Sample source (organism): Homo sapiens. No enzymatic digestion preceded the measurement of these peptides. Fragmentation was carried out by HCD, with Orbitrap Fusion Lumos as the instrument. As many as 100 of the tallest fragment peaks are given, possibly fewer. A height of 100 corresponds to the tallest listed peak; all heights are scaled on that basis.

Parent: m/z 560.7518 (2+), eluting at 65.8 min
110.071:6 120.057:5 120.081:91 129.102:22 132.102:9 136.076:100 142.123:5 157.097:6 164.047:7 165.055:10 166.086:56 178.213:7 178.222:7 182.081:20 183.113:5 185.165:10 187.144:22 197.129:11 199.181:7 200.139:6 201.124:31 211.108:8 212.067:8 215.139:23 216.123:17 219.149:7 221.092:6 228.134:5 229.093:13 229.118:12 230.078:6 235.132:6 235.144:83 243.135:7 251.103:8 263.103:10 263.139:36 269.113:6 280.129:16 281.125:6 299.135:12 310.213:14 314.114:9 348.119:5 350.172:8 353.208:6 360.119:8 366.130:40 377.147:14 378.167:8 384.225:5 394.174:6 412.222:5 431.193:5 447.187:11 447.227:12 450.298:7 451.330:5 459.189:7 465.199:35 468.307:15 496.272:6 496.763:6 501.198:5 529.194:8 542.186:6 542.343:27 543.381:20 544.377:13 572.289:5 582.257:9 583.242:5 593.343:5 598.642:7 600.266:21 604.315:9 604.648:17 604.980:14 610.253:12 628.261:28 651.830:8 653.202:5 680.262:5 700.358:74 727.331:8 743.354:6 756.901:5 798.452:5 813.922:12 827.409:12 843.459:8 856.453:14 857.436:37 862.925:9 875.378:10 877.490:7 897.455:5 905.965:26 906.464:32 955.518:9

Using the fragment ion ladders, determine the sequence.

Given a precursor m/z of 560.7518 and a charge of 2+, the neutral mass equals 1119.489 Da.

We read the y series from the C-terminus, starting from water plus a proton (19.018):
y1 166.086: +147.068 = F
y2 280.129: +114.043 = N
y3 394.174: +114.045 = N
From the end of the y ladder to the whole peptide (MH+): 726.32 = unidentified residues

b ladder, read from the N-terminal end, beginning with a proton (1.007):
b2 263.139: +262.132 = a gap, perhaps V + Y
b3 350.172: +87.033 = S
b4 465.199: +115.027 = D
b5 628.261: +163.062 = Y
b6 727.331: +99.070 = V
(MH+ - H2O) less the final b ion: 375.15 = unidentified residues

Putting the steps together: [262.132 Da]SDYVNNF. This is not a full sequence.

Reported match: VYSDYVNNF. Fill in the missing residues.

- VY: calculated 262.132, observed 262.132
Its calculated mass is 1119.487 Da, and the precursor gives 1119.489.

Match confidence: 99%
Assigned peaks:
166.086 → y1
280.129 → y2
394.174 → y3
263.139 → b2
350.172 → b3
465.199 → b4
628.261 → b5
727.331 → b6
263.103 → y2-NH3
377.147 → y3-NH3
447.187 → b4-H2O
610.253 → b5-H2O
235.144 → a2
600.266 → a5
348.119 → internal-YSD-H2O
366.130 → internal-YSD
378.167 → internal-DYV
529.194 → internal-YSDY
120.081 → Imm-F
136.076 → Imm-Y